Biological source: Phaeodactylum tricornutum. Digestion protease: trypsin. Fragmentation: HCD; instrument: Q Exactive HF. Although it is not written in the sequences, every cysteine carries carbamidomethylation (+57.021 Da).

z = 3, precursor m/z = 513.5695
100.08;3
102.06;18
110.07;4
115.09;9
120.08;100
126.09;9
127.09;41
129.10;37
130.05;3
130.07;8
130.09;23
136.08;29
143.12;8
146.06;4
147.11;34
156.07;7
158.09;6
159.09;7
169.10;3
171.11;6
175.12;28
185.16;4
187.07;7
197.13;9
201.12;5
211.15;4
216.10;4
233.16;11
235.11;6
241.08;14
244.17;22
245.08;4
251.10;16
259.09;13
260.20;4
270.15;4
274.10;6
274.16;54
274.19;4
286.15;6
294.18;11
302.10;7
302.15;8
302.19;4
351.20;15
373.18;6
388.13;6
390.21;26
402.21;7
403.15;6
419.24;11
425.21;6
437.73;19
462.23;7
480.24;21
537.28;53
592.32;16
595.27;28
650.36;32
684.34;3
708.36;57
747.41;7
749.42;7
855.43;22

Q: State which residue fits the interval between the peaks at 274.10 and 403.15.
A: Subtraction gives 129.05, which matches the residue mass of glutamate (E) (129.04).

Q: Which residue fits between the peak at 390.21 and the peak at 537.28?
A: Taking the difference yields 147.07, in agreement with phenylalanine (F), residue mass 147.07.

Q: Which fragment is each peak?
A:
  102.06 imm E
  120.08 imm F
  158.09 y1-NH3+
  175.12 y1+
  274.10 b3+
  286.15 y2-NH3+
  373.18 y3-NH3+
  388.13 EEE internal
  390.21 y3+
  403.15 b4+
  537.28 y4+
  650.36 y5+
  749.42 y6+

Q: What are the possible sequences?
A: SGEEEEEVLFSQR
Certainty: confident

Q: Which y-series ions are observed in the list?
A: y1, y3, y4, y5 and y6.

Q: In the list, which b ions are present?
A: b3 and b4.